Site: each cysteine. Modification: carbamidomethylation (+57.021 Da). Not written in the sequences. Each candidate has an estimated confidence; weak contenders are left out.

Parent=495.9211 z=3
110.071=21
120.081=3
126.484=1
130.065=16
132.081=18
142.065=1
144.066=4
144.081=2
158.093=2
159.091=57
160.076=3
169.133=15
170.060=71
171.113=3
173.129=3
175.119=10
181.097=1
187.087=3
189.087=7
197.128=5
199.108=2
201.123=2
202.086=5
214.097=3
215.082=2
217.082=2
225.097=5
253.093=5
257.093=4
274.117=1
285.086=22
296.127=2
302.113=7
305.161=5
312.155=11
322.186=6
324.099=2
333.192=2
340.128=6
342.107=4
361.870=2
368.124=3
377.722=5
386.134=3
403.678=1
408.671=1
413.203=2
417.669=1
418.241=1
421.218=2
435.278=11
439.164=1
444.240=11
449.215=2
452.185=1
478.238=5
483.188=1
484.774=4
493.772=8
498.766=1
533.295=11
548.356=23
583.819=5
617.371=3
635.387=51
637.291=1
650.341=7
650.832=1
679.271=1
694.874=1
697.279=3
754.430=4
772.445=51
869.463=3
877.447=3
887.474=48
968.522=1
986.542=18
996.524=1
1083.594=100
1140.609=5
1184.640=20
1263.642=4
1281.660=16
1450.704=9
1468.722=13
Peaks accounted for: 175.119 y1 +R, 322.186 y2 +F, 548.356 y4 +LL, 635.387 y5 +S, 772.445 y6 +H, 887.474 y7 +D, 444.240 y7 2+, 986.542 y8 +V, 493.772 y8 2+, 1083.594 y9 +P, 361.870 y9 3+, 1184.640 y10 +T, 650.341 y11 2+ +D, 302.113 b2 +WD, 158.093 y1-NH3, 305.161 y2-NH3, 418.241 y3-NH3, 617.371 y5-H2O, 754.430 y6-H2O, 377.722 y6-H2O 2+, 869.463 y7-H2O, 968.522 y8-H2O, 484.774 y8-H2O 2+, 533.295 y9-H2O 2+, 583.819 y10-H2O 2+, 1281.660 y11-H2O, 274.117 a2, 169.133 internal PV-CO, 171.113 internal TP-CO, 173.129 internal SL-CO, 181.097 internal TP-H2O, 189.087 internal DT-CO, 197.128 internal PV, 199.108 internal TP, 201.123 internal SL, 217.082 internal DT, 225.097 internal HS, 253.093 internal DH, 312.155 internal PVD, 340.128 internal DHS, 413.203 internal DTPV, 449.215 internal PVDH, 110.071 imm(H), 120.081 imm(F), 159.091 imm(W)
Best match: WDTPVDHSLLFR
Probability: 0.99
Lower-ranked matches: none close
Modified residues: none
Theoretical neutral mass: 1484.7412 Da
Precursor error: +0.2 ppm
Backbone bonds with an ion: 10 of 11
Source protein: SKI2 protein (SMACR_06856, A0A8S8ZM36)

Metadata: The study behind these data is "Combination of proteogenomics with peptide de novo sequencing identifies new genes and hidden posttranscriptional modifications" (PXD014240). The biological source of the sample is Sordaria macrospora. Sample conditions: strain: R19027 (wild type); genotype: wild type; genome: PRJNA391581; material: mycelium; time: 7 days; medium: BMM liquid medium; method: trypsin digestion, pH 8. Protease: trypsin.